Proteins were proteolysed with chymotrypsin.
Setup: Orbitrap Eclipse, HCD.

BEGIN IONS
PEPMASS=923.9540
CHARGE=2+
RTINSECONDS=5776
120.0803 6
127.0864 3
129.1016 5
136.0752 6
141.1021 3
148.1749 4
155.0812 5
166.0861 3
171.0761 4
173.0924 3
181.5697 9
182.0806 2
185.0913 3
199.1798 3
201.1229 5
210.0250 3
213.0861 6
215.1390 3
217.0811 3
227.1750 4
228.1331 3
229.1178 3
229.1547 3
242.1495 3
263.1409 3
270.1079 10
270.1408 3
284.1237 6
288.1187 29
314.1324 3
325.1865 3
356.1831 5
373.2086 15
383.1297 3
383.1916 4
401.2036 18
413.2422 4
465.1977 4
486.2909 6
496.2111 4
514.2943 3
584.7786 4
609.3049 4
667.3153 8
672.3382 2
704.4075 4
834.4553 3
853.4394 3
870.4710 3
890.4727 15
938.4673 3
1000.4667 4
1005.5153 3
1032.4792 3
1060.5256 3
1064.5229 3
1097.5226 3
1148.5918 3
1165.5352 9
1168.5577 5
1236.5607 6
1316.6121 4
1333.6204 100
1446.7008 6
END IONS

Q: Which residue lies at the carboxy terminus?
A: That is phenylalanine (F).

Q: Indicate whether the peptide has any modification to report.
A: Yes. On the peptide: carbamidomethylation on C8.

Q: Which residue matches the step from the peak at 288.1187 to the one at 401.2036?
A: gap=113.0849; residue=leucine or isoleucine (L/I); residue mass=113.0841

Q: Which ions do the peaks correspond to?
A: 1333.62 (y12), 288.12 (b3), 401.20 (b4), 890.47 (y8), 373.21 (a4), 270.11 (b3-H2O), 1165.54 (y10), 667.32 (y12^2), 1446.70 (y13), 486.29 (a5), 120.08 (F immonium), 1236.56 (y11), 155.08 (b2-H2O), 201.12 (int. DL-CO), 383.19 (b4-H2O), 227.18 (int. LL), 704.41 (y6), 199.18 (int. LL-CO), 229.12 (int. DL), 173.09 (b2), 514.29 (b5), 217.08 (int. TD), 166.09 (y1), 215.14 (int. TL)

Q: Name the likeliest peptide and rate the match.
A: ATDLLPAC[+57.0215]DGERPTLAF (99%)

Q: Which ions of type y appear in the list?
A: y1, y6, y8, y10, y11, y12 and y13.